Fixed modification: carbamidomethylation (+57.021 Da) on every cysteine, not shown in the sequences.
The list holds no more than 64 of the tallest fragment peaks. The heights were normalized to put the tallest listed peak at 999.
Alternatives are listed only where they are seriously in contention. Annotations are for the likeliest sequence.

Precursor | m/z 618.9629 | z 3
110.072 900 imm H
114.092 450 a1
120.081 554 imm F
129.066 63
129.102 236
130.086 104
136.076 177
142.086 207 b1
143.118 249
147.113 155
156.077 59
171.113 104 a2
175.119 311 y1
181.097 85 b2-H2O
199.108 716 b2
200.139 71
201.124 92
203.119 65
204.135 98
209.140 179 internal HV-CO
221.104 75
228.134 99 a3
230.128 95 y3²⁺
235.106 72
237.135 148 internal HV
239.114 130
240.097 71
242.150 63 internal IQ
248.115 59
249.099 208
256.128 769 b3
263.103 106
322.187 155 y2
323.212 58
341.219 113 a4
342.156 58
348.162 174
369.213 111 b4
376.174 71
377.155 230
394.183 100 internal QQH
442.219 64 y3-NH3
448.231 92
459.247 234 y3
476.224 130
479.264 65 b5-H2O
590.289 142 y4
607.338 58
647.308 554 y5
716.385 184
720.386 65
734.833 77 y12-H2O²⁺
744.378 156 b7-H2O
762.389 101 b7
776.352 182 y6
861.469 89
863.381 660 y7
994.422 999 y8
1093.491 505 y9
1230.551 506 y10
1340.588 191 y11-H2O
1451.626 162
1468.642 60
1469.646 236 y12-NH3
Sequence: (+27.99)-IGGIQQHVMSEGMHFR
Match confidence: 0.90
Calculated monoisotopic mass: 1853.8665 Da; Share of listed intensity explained: 74%; Bond coverage: 14 of 15; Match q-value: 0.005; Neutral mass: 1853.867 Da; Order not fixed by the main ion series: none

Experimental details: Organisms in this study: Spodoptera frugiperda and Trichoplusia ni. Conditions of this sample: strain: Sf21; material: cells; extract: tryptic peptides, high pH reversed-phase prefractionated; method: MaxQuant Andromeda peak list, HCD FTMS. Protease used: trypsin. Fragments with a clear isotope pattern were recalculated as singly charged ions.